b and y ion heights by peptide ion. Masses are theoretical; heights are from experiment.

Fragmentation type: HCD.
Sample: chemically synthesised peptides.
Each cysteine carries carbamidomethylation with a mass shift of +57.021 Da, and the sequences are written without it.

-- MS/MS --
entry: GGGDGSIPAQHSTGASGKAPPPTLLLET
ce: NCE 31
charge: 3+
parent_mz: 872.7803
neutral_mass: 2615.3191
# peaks
[1071.53:100] [b(24)++]
[1128.07:63] [b(25)++]
[1014.99:46] [b(23)++]
[544.24:29] [b(7)]
[1184.62:22] [b(26)++]
[287.10:14] [b(4)]
[818.89:14] [b(19)++]
[249.11:14] [y(2)]
[431.15:13] [b(6)]
[980.57:8] [y(9)]
[362.19:8] [y(3)]
[867.41:7] [b(20)++]
[120.07:7] [y(1)]
[1037.05:6] [y(21)++]
[915.94:6] [b(21)++]
[344.12:5] [b(5)]
[1293.58:4] [b(15)]
[172.07:4] [b(3)]
[840.38:2] [b(10)]
[1064.48:2] [b(12)]
[475.28:2] [y(4)]
[1380.61:1] [b(16)]
[690.81:1] [b(16)++]
[647.29:1] [b(15)++]
[712.33:1] [b(9)]
[115.05:1] [b(2)]

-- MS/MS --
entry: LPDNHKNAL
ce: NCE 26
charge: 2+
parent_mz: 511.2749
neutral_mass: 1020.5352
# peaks
[454.73:100] [y(8)++]
[445.73:28] [b(8)++]
[908.46:14] [y(8)]
[811.41:12] [y(7)]
[410.21:8] [b(7)++]
[406.21:5] [y(7)++]
[696.38:4] [y(6)]
[211.14:4] [b(2)]
[705.37:4] [b(6)]
[445.28:4] [y(4)]
[203.14:4] [y(2)]
[582.34:3] [y(5)]
[326.17:2] [b(3)]
[577.27:2] [b(5)]
[348.69:2] [y(6)++]
[890.45:2] [b(8)]
[317.18:2] [y(3)]
[440.21:1] [b(4)]
[132.10:1] [y(1)]
[819.41:1] [b(7)]

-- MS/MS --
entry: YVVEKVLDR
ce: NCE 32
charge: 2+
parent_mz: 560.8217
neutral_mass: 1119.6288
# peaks
[858.50:100] [y(7)]
[759.44:59] [y(6)]
[263.14:52] [b(2)]
[429.76:43] [y(7)++]
[630.39:39] [y(5)]
[502.30:28] [y(4)]
[175.12:24] [y(1)]
[479.29:22] [y(8)++]
[403.23:11] [y(3)]
[315.70:8] [y(5)++]
[362.21:8] [b(3)]
[957.57:7] [y(8)]
[380.22:5] [y(6)++]
[290.15:4] [y(2)]
[718.41:4] [b(6)]
[491.25:4] [b(4)]
[946.52:2] [b(8)]
[619.34:1] [b(5)]

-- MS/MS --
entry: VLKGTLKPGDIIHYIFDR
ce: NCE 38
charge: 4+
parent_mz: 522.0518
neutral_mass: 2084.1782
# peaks
[713.36:100] [y(5)]
[673.35:83] [y(11)++]
[850.42:80] [y(6)]
[550.30:63] [y(4)]
[175.12:62] [y(1)]
[425.71:54] [y(6)++]
[437.21:41] [y(3)]
[963.50:30] [y(7)]
[625.02:23] [y(16)+++]
[624.82:21] [y(10)++]
[1345.69:16] [y(11)]
[449.23:16] [y(11)+++]
[213.16:14] [b(2)]
[582.32:14] [y(15)+++]
[596.31:11] [y(9)++]
[482.26:11] [y(7)++]
[499.32:8] [b(5)]
[612.41:8] [b(6)]
[662.71:6] [y(17)+++]
[290.15:6] [y(2)]
[737.40:6] [y(12)++]
[1248.64:5] [y(10)]
[538.80:5] [y(8)++]
[686.92:5] [b(13)++]
[1076.59:5] [y(8)]
[872.97:5] [y(15)++]

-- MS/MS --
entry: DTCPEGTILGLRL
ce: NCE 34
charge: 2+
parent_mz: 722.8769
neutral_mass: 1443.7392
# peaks
[1068.64:100] [y(10)]
[842.55:33] [y(8)]
[458.31:22] [y(4)]
[534.82:19] [y(10)++]
[571.39:19] [y(5)]
[971.59:13] [y(9)]
[684.48:12] [y(6)]
[614.84:12] [y(11)++]
[377.11:8] [b(3)]
[288.20:8] [y(2)]
[785.52:7] [y(7)]
[217.08:6] [b(2)]
[132.10:5] [y(1)]
[665.36:5] [y(12)++]
[657.33:5] [b(12)++]
[1228.67:4] [y(11)]
[401.29:3] [y(3)]

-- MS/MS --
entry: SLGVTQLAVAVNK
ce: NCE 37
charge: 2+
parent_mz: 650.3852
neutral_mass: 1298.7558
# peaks
[258.14:100] [b(3)]
[201.12:64] [b(2)]
[261.16:46] [y(2)]
[431.26:45] [y(4)]
[601.37:27] [y(6)]
[360.22:21] [y(3)]
[943.56:20] [y(9)]
[530.33:19] [y(5)]
[714.45:19] [y(7)]
[1099.65:7] [y(11)]
[147.11:7] [y(1)]
[357.21:6] [b(4)]
[842.51:6] [y(8)]
[458.26:3] [b(5)]
[1042.63:1] [y(10)]
[699.40:1] [b(7)]
[586.32:1] [b(6)]
[472.28:1] [y(9)++]
[770.44:1] [b(8)]
[940.55:1] [b(10)]
[301.19:1] [y(6)++]
[421.76:1] [y(8)++]
[869.51:1] [b(9)]

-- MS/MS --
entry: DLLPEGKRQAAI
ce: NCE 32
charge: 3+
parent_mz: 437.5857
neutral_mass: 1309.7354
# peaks
[485.28:100] [y(9)++]
[229.12:27] [b(2)]
[541.82:27] [y(10)++]
[743.45:11] [y(7)]
[872.49:8] [y(8)]
[436.75:6] [y(8)++]
[132.10:5] [y(1)]
[372.23:4] [y(7)++]
[558.34:2] [y(5)]
[969.55:2] [y(9)]
[203.14:2] [y(2)]
[342.20:1] [b(3)]
[686.43:1] [y(6)]
[402.23:1] [y(4)]
[598.36:1] [y(11)++]
[274.18:1] [y(3)]
[343.72:1] [y(6)++]

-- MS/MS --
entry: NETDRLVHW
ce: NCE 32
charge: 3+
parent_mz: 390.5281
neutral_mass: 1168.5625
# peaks
[205.10:100] [y(1)]
[413.22:94] [y(6)++]
[342.16:90] [y(2)]
[463.75:64] [y(7)++]
[355.71:42] [y(5)++]
[441.22:19] [y(3)]
[825.44:9] [y(6)]
[244.09:8] [b(2)]

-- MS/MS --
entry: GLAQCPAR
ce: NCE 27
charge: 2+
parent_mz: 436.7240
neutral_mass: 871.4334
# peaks
[702.34:100] [y(6)]
[503.24:97] [y(4)]
[171.11:56] [b(2)]
[631.30:55] [y(5)]
[343.21:47] [y(3)]
[351.67:22] [y(6)++]
[242.15:16] [b(3)]
[316.15:14] [y(5)++]
[175.12:7] [y(1)]
[370.21:4] [b(4)]
[252.12:3] [y(4)++]
[408.21:2] [y(7)++]
[530.24:2] [b(5)]
[246.16:1] [y(2)]
[698.33:1] [b(7)]